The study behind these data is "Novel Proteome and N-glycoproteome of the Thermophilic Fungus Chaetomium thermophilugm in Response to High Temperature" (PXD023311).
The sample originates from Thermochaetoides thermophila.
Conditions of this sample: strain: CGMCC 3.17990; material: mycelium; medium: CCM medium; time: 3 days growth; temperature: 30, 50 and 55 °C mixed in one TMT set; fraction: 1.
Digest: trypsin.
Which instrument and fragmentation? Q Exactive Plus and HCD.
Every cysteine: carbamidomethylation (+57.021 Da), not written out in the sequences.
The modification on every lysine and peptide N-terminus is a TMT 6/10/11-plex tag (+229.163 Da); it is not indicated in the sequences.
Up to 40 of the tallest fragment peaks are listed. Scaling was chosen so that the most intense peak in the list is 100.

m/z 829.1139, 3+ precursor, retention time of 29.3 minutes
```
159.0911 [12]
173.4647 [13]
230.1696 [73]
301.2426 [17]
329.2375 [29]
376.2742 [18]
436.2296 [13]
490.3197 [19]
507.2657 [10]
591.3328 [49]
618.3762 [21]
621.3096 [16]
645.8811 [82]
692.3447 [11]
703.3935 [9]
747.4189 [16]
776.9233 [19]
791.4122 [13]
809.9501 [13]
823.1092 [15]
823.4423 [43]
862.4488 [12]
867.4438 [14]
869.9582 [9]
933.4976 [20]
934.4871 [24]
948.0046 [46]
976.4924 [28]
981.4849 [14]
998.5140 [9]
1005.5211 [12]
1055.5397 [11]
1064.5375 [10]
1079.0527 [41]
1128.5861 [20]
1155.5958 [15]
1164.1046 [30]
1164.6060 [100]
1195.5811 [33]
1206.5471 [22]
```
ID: VFDFENVDKWEQNK (99%)
Monoisotopic mass: 2484.3258 Da
Matched intensity: 68%
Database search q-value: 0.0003
Protein match: Phospholipase (CTHT_0038480, G0S8L2)
Location: 289-302
Observed mass: 2484.320 Da
Order not fixed by the main ion series: F4-E5
Assigned peaks: 376.2742 = y1, 490.3197 = y2, 618.3762 = y3, 747.4189 = y4, 933.4976 = y5, 645.8811 = y6++, 703.3935 = y7++, 809.9501 = y9++, 948.0046 = y11++, 1005.5211 = y12++, 1079.0527 = y13++, 329.2375 = b1, 591.3328 = b3, 867.4438 = b5, 981.4849 = b6, 1195.5811 = b8, 776.9233 = b9++, 869.9582 = b10++, 934.4871 = b11++, 998.5140 = b12++, 1055.5397 = b13++, 301.2426 = a1, 823.1092 = prec-H2O+++, 823.4423 = prec-NH3+++, 159.0911 = W immonium, 230.1696 = tag ion